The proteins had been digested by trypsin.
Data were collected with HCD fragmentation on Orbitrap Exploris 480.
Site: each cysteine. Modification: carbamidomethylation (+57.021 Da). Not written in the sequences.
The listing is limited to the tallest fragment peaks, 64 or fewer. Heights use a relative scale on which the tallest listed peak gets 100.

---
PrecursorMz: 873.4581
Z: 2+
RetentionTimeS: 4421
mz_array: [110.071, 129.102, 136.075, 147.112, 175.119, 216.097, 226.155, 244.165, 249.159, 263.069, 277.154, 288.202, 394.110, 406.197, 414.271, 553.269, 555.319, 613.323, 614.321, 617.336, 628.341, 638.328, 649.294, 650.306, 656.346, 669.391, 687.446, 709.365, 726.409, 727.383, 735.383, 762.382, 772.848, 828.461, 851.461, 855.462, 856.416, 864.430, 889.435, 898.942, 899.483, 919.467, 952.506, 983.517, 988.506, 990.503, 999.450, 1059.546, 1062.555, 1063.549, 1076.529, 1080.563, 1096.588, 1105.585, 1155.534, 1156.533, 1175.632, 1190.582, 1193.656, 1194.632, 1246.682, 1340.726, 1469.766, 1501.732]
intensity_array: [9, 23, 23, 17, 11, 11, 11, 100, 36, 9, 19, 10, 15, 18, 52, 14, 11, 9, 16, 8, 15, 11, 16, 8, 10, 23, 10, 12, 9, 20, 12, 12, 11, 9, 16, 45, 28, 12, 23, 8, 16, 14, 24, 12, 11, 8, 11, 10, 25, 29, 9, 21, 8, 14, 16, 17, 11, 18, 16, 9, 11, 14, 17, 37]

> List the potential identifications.
YIEFLQTGLENYKK (confidence 99%)

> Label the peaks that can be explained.
249.159 is a2, 1063.549 is y9-NH3, 1062.555 is y9-H2O, 952.506 is y8, 129.102 is y1-H2O, 136.075 is Y immonium, 1080.563 is y9, 277.154 is b2, 406.197 is b3, 1469.766 is y12, 147.112 is y1, 851.461 is y7, 1193.656 is y10, 1340.726 is y11, 553.269 is b4, 735.383 is y12++, 1175.632 is y10-H2O

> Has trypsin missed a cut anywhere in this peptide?
Cleavage was missed after K13, for a total of 1.